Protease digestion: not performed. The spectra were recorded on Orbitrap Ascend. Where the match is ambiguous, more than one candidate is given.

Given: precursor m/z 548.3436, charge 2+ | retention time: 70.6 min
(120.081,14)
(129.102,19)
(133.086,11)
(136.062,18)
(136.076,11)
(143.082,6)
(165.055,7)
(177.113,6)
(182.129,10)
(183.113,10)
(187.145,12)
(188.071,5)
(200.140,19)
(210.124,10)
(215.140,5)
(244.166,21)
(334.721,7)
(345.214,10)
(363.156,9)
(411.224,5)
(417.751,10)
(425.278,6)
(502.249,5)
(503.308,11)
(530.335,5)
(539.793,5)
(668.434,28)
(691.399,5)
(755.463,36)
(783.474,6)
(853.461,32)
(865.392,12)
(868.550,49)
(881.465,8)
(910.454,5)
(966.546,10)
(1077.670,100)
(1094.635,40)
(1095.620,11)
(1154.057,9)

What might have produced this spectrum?
* QVISPLLTPK	very strong, 99%

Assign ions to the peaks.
{"244.17": "y2", "345.21": "y3", "668.43": "y6", "334.72": "y6^2", "755.46": "y7", "868.55": "y8", "129.10": "y1-H2O", "210.12": "b2-H2O", "411.22": "b4-NH3", "200.14": "a2", "425.28": "int(PLLT)"}

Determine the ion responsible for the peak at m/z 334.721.
The signal at m/z 334.721 is annotated y6^2: the last 6 residues (PLLTPK), charge 2+.

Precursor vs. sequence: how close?
The deviation from the calculated m/z of 548.3422 is +2.5 ppm.

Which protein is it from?
Epidermal growth factor receptor kinase substrate 8-like protein 3 (EPS8L3, Q8TE67), residues 336 to 345.